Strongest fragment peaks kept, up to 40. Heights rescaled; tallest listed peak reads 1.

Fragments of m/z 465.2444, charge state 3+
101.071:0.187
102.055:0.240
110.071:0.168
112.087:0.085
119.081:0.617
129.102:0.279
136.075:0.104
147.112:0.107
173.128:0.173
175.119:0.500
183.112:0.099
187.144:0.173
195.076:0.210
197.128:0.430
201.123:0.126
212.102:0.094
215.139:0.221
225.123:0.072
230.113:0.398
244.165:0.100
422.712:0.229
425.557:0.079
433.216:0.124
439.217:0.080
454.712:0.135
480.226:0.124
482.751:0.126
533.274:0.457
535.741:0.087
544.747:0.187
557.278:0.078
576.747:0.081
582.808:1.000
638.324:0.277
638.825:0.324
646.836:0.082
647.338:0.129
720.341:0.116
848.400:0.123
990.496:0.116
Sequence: TQVTVQYRQDR
Est. probability: 99%
Could also be: -
Modified residues: none
Elemental formula: C58H96N20O20
Share of listed intensity explained: 55%
Bond coverage: 6 of 10
From protein: S-adenosylmethionine synthase (MAT2A, A0A671UVG1)
Protein's organism: Sparus aurata
Matched peaks: 101.071 [imm(Q)], 112.087 [imm(R-NH3)], 136.075 [imm(Y)], 173.128 [internal VT-CO], 175.119 [y1], 183.112 [internal VT-H2O], 201.123 [internal VT], 212.102 [b2-H2O], 230.113 [b2], 433.216 [y6(2+)], 482.751 [y7(2+)], 533.274 [y8(2+)], 557.278 [y4-NH3], 582.808 [y9(2+)], 638.324 [y10-NH3(2+)], 638.825 [y10-NH3(2+) M+1], 646.836 [y10(2+)], 647.338 [y10(2+) M+1], 720.341 [y5-NH3], 848.400 [y6-NH3]

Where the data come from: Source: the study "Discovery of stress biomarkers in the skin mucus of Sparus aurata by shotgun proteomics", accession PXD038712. The sample derives from Sparus aurata. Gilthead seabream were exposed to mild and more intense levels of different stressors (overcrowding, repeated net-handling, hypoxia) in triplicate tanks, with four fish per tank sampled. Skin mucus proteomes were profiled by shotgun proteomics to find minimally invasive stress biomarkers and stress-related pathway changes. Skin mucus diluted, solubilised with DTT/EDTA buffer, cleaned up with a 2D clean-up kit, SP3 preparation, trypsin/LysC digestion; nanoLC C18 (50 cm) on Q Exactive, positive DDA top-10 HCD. The sample: material: skin mucus; treatment: hypoxia. Enzymatic digestion was performed using trypsin. Mass spectrometer: Q Exactive.